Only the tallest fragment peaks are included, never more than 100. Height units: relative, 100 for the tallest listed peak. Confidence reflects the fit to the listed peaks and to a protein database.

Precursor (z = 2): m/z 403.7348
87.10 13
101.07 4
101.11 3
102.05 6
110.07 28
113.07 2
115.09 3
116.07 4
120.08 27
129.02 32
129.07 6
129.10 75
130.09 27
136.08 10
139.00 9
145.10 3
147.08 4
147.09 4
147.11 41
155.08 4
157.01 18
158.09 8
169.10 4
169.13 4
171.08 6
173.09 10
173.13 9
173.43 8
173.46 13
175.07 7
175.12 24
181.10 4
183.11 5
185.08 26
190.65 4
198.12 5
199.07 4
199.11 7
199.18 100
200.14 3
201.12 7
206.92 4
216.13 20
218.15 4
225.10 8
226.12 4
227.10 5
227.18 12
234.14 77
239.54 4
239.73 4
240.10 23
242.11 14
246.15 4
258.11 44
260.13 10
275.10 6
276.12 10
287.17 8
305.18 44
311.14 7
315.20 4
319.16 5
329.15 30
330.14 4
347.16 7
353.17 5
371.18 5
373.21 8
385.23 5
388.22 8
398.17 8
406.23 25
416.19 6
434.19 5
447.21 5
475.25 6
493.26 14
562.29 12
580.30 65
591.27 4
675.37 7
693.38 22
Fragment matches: {"199.18": "a2+", "234.14": "y2+", "129.10": "y1-H2O+", "580.30": "y6+", "258.11": "internal SST-H2O", "305.18": "y3+", "147.11": "y1+", "130.09": "y1-NH3+", "406.23": "y4+", "693.38": "y7+", "216.13": "y2-H2O+", "493.26": "y5+", "242.11": "internal STA-H2O", "562.29": "y6-H2O+", "227.18": "b2+", "173.09": "internal TA", "260.13": "internal STA", "276.12": "internal SST", "173.13": "internal LS-CO", "287.17": "y3-H2O+", "388.22": "y4-H2O+", "201.12": "internal LS", "347.16": "internal SSTA", "175.07": "internal SS", "675.37": "y7-H2O+", "475.25": "y5-H2O+", "155.08": "internal TA-H2O", "147.08": "internal SS-CO", "145.10": "internal TA-CO", "101.11": "imm. K"}
Call: ILSSTASK
Estimated probability: 99%
PTMs: none | Calculated monoisotopic mass: 805.4545 Da | Precursor mass error: +0.6 ppm | Share of listed intensity explained: 60% | Bonds covered: 7 of 7 | Protein's organism: Mus musculus | Observed mass: 805.455 Da

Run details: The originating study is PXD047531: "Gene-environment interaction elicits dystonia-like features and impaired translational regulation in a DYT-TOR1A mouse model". This one is from Mus musculus. The sample: material: cerebral cortex; treatment: naive (no nerve injury); fraction: 5. Protein cleavage by trypsin. Instrument used: Orbitrap Fusion. Fragmentation used: HCD.